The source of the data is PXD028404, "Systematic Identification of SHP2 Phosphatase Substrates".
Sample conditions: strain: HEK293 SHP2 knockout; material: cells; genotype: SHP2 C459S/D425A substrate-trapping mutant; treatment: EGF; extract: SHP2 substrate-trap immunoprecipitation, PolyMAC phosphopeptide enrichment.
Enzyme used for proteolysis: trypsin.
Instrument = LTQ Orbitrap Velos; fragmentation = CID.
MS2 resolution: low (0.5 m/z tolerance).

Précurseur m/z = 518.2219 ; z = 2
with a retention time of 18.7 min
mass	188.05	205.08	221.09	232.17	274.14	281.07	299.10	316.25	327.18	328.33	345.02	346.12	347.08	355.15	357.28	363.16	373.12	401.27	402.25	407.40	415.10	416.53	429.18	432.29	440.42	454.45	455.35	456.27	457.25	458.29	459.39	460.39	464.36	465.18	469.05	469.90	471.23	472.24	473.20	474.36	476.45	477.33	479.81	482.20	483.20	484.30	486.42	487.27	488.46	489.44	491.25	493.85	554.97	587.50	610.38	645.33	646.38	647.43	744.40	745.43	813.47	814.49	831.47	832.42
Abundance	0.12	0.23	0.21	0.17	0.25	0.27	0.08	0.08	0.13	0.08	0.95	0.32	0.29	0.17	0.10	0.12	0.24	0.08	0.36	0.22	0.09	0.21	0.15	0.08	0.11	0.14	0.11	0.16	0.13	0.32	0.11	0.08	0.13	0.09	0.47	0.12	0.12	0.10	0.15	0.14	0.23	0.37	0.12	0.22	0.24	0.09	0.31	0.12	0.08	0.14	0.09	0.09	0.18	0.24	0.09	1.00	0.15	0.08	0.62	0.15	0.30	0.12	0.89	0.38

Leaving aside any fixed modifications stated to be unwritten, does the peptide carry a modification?
Yes. Mods: oxidation on M2 and phosphorylation on Y5.

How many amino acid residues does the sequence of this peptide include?
Peptide length = 9 residues.

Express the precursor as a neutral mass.
From (m/z − 1.00728) × 2 we get 1034.429 Da.

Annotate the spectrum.
  232.17 y(2)
  402.25 y(4)
  645.33 y(5)
  744.40 y(6)
  831.47 y(7)
  205.08 b(2)
  274.14 b(3)-H2O
  646.38 y(5) isotope
  745.43 y(6) isotope
  832.42 y(7) isotope

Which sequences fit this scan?
GM[Oxidation]SVY[Phospho]GLGR
Est. probability: 95%

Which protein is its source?
Calponin-3 (CNN3, Q15417), residues 257 to 265.